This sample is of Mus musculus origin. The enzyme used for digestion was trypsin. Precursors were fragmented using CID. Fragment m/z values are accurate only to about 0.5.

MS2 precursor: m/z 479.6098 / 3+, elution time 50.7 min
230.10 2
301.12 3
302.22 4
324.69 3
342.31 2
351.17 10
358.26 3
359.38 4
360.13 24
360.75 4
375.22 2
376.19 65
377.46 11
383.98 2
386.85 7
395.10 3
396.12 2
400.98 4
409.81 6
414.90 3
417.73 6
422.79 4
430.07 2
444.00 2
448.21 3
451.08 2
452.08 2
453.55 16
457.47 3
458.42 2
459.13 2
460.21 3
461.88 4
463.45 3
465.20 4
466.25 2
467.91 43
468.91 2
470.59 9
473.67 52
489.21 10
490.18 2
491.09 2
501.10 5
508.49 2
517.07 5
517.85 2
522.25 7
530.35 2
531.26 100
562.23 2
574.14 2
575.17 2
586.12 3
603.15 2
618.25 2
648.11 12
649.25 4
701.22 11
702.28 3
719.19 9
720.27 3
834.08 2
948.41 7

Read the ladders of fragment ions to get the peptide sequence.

The neutral mass calculated from the precursor m/z 479.6098 and charge 3+ is 1435.808 Da.

y ions read from the C-terminal end; the starting point is water plus a proton (19.018):
y1 376.19: +357.17 = K(+229.16)
y2 489.21: +113.02 = L/I
y3 603.15: +113.94 = N
From the last y ion to the intact peptide (MH+): 833.66 = an open gap

b ladder as read from the N-terminus, with a proton (1.007) as the base:
b 501.10: +500.09 = a gap that could be D + R, after taking off the terminal +229.16
b 648.11: +147.01 = F
b 719.19: +71.08 = A
b 948.41: +229.22 = a gap that could be D + N, or Q + T
Delta (MH+ - H2O - last b): 470.39 = a gap that could be K(+229.16) + L/I

From b 719.19, y 603.15 and the neutral mass: 115.48 = D

Putting the steps together: <500.09>FADNLK[TMT6plex]. This is not a full sequence. L = Leu or Ile.

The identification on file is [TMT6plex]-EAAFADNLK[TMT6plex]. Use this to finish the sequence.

- [TMT6plex]-EAA: calculated 500.280, observed 500.09
Its calculated mass is 1435.808 Da, and the precursor gives 1435.808.

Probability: 99%
Fragment ions:
| m/z | ion |
|---|---|
| 531.26 | b8²⁺ |
| 376.19 | y1 |
| 473.67 | precursor-H2O³⁺ |
| 360.13 | b5²⁺ or y4²⁺ |
| 648.11 | b4 |
| 701.22 | b5-H2O or y4-NH3 |
| 489.21 | y2 |
| 719.19 | b5 |
| 948.41 | b7 |
| 417.73 | b6²⁺ |
| 501.10 | b3 |
| 649.25 | b4 isotope |
| 324.69 | b4²⁺ |
| 720.27 | b5 isotope |
| 395.10 | y5²⁺ |
| 490.18 | y2 isotope |
| 603.15 | y3 |